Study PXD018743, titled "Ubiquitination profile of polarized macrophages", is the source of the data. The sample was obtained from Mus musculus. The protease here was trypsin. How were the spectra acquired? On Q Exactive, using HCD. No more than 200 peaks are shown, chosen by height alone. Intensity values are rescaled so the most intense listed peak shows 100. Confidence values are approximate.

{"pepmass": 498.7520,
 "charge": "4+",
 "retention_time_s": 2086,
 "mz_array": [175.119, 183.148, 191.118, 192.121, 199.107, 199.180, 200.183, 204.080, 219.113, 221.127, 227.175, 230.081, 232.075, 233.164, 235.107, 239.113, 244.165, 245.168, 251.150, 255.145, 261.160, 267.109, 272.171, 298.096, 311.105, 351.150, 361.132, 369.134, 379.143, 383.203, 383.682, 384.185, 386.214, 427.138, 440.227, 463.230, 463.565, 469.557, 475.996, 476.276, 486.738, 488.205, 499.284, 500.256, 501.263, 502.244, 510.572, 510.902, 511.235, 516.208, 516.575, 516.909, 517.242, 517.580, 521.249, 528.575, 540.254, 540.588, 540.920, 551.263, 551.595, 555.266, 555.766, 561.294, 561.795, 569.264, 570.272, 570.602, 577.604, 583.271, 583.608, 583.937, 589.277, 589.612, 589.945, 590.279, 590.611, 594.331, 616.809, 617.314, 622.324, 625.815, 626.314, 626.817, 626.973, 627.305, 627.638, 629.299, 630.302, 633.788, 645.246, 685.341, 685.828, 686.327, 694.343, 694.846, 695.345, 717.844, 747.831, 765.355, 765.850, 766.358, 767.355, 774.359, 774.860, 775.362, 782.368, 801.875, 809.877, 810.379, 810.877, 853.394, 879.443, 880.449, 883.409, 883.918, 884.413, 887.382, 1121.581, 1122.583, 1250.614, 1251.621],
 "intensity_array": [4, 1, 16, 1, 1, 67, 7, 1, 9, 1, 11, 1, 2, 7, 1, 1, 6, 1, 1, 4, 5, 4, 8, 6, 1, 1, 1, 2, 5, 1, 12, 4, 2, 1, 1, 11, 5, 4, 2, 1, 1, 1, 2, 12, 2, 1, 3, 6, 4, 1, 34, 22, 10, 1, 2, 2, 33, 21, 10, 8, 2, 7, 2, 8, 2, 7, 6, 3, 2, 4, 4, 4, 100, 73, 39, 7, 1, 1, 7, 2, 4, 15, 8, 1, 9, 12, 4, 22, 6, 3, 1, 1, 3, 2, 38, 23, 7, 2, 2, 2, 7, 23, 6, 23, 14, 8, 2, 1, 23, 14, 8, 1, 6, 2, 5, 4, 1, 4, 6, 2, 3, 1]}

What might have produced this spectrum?
LIFAC[+57.0215]HEK[+114.0429]LHENNPR - confident

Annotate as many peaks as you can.
y1 175.12, y2 272.17, y3 386.21, y5 629.30, y6 766.36, y6^2 383.68, y7 879.44, y7^2 440.23, y8 1121.58, y8^2 561.29, y9 1250.61, y9^2 625.82, y10^2 694.34, y10^3 463.23, y11^2 774.36, y11^3 516.58, y12^2 809.88, y12^3 540.25, y13^2 883.41, y13^3 589.28, y14^3 626.97, b2 227.18, y2-17 255.15, y9-18^2 616.81, y10-18^2 685.34, y10-17^2 685.83, y11-18^2 765.36, y11-17^2 765.85, b7-18 853.39, a2 199.18, internal FA-28 191.12, internal AC[+57.0215]-28 204.08, internal FA 219.11, internal AC[+57.0215] 232.08, internal IF-28 233.16, internal HE-28 239.11, internal LH 251.15, internal IF 261.16, internal HE 267.11, internal C[+57.0215]H 298.10, internal AC[+57.0215]H 369.13, internal FAC[+57.0215] 379.14, internal C[+57.0215]HE 427.14, internal FA-28+i 192.12, a2+i 200.18, y6^2+i 384.19, y10^3+i 463.57, y11^3+i 516.91, y11^3+2i 517.24, y11^3+3i 517.58, y12^3+i 540.59, y12^3+2i 540.92, y8^2+i 561.80, y13^3+i 589.61, y13^3+2i 589.95, y13^3+3i 590.28, y9-18^2+i 617.31, y9^2+i 626.31, y9^2+2i 626.82, y14^3+i 627.31, y14^3+2i 627.64, y5+i 630.30, y10-17^2+i 686.33, y10^2+i 694.85, y10^2+2i 695.35, y6+i 767.36, y11^2+i 774.86, y11^2+2i 775.36, y12^2+i 810.38, y12^2+2i 810.88, y7+i 880.45, y13^2+i 883.92, y13^2+2i 884.41, y8+i 1122.58, y9+i 1251.62

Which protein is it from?
Protein S100-A9 (S100a9, P31725), residues 87 to 101.

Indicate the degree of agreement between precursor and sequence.
-0.3 ppm, based on a calculated m/z of 498.7522.

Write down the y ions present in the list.
y1, y2, y3, y5, y6, y7, y8, y9, y10, y11, y12, y13 and y14.